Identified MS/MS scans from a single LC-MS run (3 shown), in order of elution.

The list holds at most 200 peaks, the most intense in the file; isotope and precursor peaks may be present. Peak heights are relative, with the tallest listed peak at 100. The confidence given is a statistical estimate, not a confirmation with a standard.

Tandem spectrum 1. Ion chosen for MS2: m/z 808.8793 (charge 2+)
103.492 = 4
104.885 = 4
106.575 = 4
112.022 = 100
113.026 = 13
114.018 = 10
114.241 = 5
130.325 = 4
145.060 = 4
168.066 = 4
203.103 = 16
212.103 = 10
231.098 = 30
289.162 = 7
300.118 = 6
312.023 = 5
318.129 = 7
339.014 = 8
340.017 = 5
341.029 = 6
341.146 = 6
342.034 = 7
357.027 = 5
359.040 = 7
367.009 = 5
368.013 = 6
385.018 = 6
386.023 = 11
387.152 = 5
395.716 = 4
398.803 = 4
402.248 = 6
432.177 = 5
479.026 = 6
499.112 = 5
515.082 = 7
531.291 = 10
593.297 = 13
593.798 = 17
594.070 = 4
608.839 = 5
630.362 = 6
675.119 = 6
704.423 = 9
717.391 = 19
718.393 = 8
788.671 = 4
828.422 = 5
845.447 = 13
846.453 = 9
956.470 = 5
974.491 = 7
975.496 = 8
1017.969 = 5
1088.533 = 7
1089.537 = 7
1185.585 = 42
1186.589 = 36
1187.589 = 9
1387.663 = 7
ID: TQ[Deamidated]SNPNEQSVELNR - 98%
Matched intensity: 51%
Fragment matches:
203.10 a(2)
231.10 b(2)
289.16 y(2)
300.12 b(3)-H2O
318.13 b(3)
341.15 internal PNE
402.25 y(3)
432.18 b(4)
531.29 y(4)
593.30 y(10)^2
593.80 y(10)^2 isotope
630.36 y(5)
717.39 y(6)
718.39 y(6) isotope
828.42 y(7)-NH3
845.45 y(7)
846.45 y(7) isotope
956.47 y(8)-H2O
974.49 y(8)
975.50 y(8) isotope
1088.53 y(9)
1089.54 y(9) isotope
1185.59 y(10)
1186.59 y(10) isotope
1187.59 y(10) 2nd isotope

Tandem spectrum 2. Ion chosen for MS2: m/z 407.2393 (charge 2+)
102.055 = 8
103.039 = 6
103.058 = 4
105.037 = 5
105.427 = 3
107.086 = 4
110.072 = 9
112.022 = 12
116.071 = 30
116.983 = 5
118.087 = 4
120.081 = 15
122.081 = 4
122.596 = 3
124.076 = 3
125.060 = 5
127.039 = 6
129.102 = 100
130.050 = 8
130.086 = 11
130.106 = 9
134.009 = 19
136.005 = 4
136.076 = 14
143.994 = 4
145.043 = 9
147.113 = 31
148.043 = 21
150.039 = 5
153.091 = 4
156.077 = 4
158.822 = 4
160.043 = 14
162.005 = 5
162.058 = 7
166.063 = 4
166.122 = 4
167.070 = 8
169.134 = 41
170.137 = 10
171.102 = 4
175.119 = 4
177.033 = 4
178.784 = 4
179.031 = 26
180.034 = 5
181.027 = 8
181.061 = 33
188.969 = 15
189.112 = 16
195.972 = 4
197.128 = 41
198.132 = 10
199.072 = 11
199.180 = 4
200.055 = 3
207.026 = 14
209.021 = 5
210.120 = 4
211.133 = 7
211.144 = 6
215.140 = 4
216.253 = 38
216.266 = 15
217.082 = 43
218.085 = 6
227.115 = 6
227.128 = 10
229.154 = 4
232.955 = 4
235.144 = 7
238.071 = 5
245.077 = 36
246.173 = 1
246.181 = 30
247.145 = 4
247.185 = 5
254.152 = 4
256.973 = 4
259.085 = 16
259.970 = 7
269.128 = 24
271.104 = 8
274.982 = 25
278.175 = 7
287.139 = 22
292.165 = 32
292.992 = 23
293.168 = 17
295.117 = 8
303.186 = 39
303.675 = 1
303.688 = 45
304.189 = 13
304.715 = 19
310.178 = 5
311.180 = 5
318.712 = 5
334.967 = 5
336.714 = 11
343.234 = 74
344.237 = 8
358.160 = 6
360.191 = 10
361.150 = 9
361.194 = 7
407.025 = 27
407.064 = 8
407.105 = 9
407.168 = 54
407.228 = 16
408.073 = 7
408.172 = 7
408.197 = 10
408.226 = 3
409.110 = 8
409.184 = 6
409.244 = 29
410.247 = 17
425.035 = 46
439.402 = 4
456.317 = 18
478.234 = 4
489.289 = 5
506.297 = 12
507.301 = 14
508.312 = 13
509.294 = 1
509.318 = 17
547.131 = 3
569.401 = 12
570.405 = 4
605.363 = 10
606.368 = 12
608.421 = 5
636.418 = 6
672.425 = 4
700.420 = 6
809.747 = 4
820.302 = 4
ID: DEIIPVK - 95%
Matched intensity: 23%
Fragment matches:
102.06 E immonium
129.10 y(1)-H2O
130.09 y(1)-NH3
130.11 y(1)-H2O isotope
147.11 y(1)
217.08 a(2)
218.09 a(2) isotope
229.15 y(2)-NH3
245.08 b(2)
246.18 y(2)
247.19 y(2) isotope
343.23 y(3)
344.24 y(3) isotope
358.16 b(3)
456.32 y(4)
569.40 y(5)
570.41 y(5) isotope

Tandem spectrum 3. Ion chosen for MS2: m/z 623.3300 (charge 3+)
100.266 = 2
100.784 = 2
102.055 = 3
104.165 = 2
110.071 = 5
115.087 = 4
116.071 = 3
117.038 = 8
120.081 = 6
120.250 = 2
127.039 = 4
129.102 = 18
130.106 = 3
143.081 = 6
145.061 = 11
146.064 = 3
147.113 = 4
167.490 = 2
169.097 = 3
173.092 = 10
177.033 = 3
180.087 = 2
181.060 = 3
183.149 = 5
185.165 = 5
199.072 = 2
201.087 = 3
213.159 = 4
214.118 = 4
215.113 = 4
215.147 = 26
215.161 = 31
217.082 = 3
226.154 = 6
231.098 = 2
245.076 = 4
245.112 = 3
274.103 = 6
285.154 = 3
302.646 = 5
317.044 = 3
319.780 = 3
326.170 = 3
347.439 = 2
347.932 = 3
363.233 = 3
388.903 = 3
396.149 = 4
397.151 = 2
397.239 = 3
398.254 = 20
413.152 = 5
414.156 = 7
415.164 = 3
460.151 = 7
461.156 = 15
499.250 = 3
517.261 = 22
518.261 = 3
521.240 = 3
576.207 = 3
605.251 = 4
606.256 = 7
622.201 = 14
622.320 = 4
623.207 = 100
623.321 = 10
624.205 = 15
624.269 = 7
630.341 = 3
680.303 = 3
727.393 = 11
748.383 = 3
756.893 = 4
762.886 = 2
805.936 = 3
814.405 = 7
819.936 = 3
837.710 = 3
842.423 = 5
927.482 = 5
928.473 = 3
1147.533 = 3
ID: AAAAAKAGSDLVDPLPKN[Deamidated]GT - 95%
Matched intensity: 17%
Fragment matches:
102.06 y(1)-H2O
115.09 a(2)
143.08 b(2)
214.12 b(3)
274.10 y(3)-H2O
285.15 b(4)
326.17 internal DPL
499.25 y(5)-H2O
517.26 y(5)
518.26 y(5) isotope
630.34 y(6)
727.39 y(7)
748.38 y(15)-NH3^2
756.89 y(15)^2
814.41 b(10)
842.42 y(8)
927.48 b(11)

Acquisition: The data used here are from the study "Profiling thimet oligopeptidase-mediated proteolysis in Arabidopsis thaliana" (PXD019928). The sample was prepared from Arabidopsis thaliana. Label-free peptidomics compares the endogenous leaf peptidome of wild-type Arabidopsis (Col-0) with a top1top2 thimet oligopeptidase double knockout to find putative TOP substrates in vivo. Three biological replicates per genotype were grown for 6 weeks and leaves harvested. Leaves ground in liquid N2, extracted with 10% TCA in acetone; peptides isolated by SCX SPE, desalted on C18; nanoLC on HSS T3 C18, 5-40% acetonitrile gradient; Q Exactive HF-X positive mode, top-20 DDA HCD. Recorded for this sample: strain: Col-0; material: leaf (rosette); genotype: wild type; time: 6 weeks; extract: TCA/acetone extract, SCX peptide enrichment. Protease used: trypsin. MS used: Q Exactive HF-X.